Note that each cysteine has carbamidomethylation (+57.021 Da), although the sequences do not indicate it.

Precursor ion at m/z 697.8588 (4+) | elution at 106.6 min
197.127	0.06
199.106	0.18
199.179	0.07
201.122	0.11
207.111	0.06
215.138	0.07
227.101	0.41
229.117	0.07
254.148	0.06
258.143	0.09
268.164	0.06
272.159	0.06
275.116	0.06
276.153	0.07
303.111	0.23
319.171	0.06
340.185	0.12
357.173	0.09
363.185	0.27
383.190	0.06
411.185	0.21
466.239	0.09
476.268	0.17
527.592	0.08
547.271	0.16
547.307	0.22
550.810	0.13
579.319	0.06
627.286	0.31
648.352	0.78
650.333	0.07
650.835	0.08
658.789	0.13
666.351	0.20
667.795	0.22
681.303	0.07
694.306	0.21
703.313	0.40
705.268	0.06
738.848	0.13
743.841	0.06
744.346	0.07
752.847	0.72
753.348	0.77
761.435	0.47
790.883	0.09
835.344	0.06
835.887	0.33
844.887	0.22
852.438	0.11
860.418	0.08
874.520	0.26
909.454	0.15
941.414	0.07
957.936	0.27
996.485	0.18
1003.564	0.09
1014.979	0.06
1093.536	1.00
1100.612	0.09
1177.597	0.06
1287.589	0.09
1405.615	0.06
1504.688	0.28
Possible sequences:
1. VEQMHQQQSHTAVPSPELLTALSEK (90%)
Formula: C119H194N34O41S | Matched intensity: 67% | Backbone bonds with an ion: 14 of 24 | Species: Sparus aurata | Residues the ladder does not order: V1-E2, M4-T11, P14-S15, E24-K25
Fragment ions:
197.127	0.06 <internal VP>
199.106	0.18 <internal PE-CO>
199.179	0.07 <unknown>
201.122	0.11 <a2>
207.111	0.06 <unknown>
215.138	0.07 <internal LT>
227.101	0.41 <internal PE>
229.117	0.07 <b2>
254.148	0.06 <internal TAV-H2O>
258.143	0.09 <y2-H2O>
268.164	0.06 <internal AVP>
272.159	0.06 <internal TAV>
275.116	0.06 <unknown>
276.153	0.07 <y2>
303.111	0.23 <unknown>
319.171	0.06 <unknown>
340.185	0.12 <internal PEL>
357.173	0.09 <b3>
363.185	0.27 <y3>
383.190	0.06 <unknown>
411.185	0.21 <internal PSPE>
466.239	0.09 <unknown>
476.268	0.17 <y4>
527.592	0.08 <unknown>
547.271	0.16 <unknown>
547.307	0.22 <y5>
550.810	0.13 <y10²⁺>
579.319	0.06 <unknown>
627.286	0.31 <unknown>
648.352	0.78 <y6>
650.333	0.07 <unknown>
650.835	0.08 <unknown>
658.789	0.13 <b11-H2O²⁺>
666.351	0.20 <unknown>
667.795	0.22 <b11²⁺>
681.303	0.07 <unknown>
694.306	0.21 <b12-H2O²⁺>
703.313	0.40 <b12²⁺>
705.268	0.06 <unknown>
738.848	0.13 <unknown>
743.841	0.06 <b13-H2O²⁺>
744.346	0.07 <b13-H2O²⁺ isotope>
752.847	0.72 <b13²⁺>
753.348	0.77 <b13²⁺ isotope>
761.435	0.47 <y7>
790.883	0.09 <unknown>
835.344	0.06 <unknown>
835.887	0.33 <b15-H2O²⁺>
844.887	0.22 <b15²⁺>
852.438	0.11 <unknown>
860.418	0.08 <unknown>
874.520	0.26 <y8>
909.454	0.15 <unknown>
941.414	0.07 <unknown>
957.936	0.27 <b17²⁺>
996.485	0.18 <unknown>
1003.564	0.09 <y9>
1014.979	0.06 <unknown>
1093.536	1.00 <unknown>
1100.612	0.09 <y10>
1177.597	0.06 <unknown>
1287.589	0.09 <unknown>
1405.615	0.06 <b12>
1504.688	0.28 <b13>

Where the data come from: Derived from Sparus aurata. Experimental condition: material: skin mucus; treatment: repeated net-handling. Proteins were subjected to digestion with trypsin. Which instrument? Q Exactive.